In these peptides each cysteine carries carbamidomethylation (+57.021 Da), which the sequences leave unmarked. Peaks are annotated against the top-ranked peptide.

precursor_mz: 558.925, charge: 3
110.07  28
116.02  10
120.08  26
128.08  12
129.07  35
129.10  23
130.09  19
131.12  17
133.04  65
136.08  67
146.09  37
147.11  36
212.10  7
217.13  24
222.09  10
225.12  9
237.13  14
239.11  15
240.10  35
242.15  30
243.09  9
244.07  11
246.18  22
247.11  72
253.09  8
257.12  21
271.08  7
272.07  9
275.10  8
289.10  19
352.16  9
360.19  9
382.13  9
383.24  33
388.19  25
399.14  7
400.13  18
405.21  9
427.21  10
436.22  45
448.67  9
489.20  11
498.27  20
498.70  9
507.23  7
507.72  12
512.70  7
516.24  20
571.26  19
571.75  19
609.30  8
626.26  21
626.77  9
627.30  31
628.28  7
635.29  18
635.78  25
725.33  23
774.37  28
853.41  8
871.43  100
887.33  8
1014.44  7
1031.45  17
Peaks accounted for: 147.11 (y1 +K), 246.18 (y2 +V), 383.24 (y3 +H), 498.27 (y4 +D), 627.30 (y5 +E), 774.37 (y6 +F), 871.43 (y7 +P), 436.22 (y7^2+), 1031.45 (y8 +C), 275.10 (b2 +(pyro)-QY), 388.19 (b3 +L), 129.10 (y1-18), 130.09 (y1-17), 609.30 (y5-18), 853.41 (y7-18), 427.21 (y7-18^2+), 1014.44 (y8-17), 507.23 (y8-18^2+), 507.72 (y8-17^2+), 571.26 (y9-18^2+), 571.75 (y9-17^2+), 635.29 (y10-18^2+), 635.78 (y10-17^2+), 247.11 (a2), 360.19 (a3), 237.13 (internal-HV), 242.15 (internal-LQ), 253.09 (internal-DH), 257.12 (internal-QQ), 289.10 (internal-QC), 352.16 (internal-DHV), 382.13 (internal-EDH), 405.21 (internal-YLQ), 489.20 (internal-PFED), 626.26 (internal-PFEDH), 725.33 (internal-PFEDHV), 110.07 (imm H), 120.08 (imm F), 133.04 (imm C(cam)), 136.08 (imm Y)
Top hit: (pyro)-QYLQQCPFEDHVK [0.99]
Elemental formula: C75H107N19O23S | Calculated monoisotopic mass: 1673.7508 Da | Intensity explained: 74% | Cleavages seen: 10 of 12 | Source protein: Albumin (ALB, P02768) | Location: 53-65 | Order taken from the database: Q1-Y2

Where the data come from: The sample under study is from Homo sapiens. Conditions of this sample: material: urine; clinical group: healthy; extract: protein fraction (ultrafiltration retentate, digested); fraction: fraction 3-5; method: LC-MS/MS, Q Exactive. Fragmentation used: HCD.